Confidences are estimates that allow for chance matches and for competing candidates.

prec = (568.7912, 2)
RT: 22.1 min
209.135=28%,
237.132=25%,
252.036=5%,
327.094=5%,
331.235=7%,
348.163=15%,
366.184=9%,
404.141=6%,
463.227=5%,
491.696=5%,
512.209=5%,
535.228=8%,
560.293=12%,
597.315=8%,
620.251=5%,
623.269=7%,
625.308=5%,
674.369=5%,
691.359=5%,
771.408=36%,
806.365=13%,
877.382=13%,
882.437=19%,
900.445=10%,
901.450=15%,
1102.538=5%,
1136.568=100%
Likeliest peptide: HVEPNNDAIK
Posterior probability: 99%
Theoretical neutral mass: 1135.5622 Da
Matched intensity: 67%
Bonds covered: 6 of 9
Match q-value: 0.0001
Peak annotations:
1136.57,prec
771.41,y7
237.13,b2
882.44,y8-H2O
348.16,b3-H2O
877.38,b8
560.29,y5
900.45,y8
366.18,b3
331.24,y3
463.23,b4
512.21,int. PNNDA

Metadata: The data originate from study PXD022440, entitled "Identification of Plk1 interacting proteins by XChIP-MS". Material from Xenopus laevis was analysed. The study asks which chromatin-bound and nuclear proteins interact with Polo-like kinase 1 during unperturbed DNA replication in Xenopus egg extracts. Sperm nuclei replicated in extract for 15 or 60 minutes were cross-linked, their chromatin was sheared, and it was immunoprecipitated with anti-Plk1 or pre-immune control serum before shotgun proteomics. Experimental condition: material: chromatin immunoprecipitate from sperm nuclei replicated in egg extract; extract: formaldehyde cross-linked chromatin immunoprecipitation, in-gel tryptic digest. Proteins were digested with trypsin. Measurements were performed with TripleTOF 4600 as the instrument.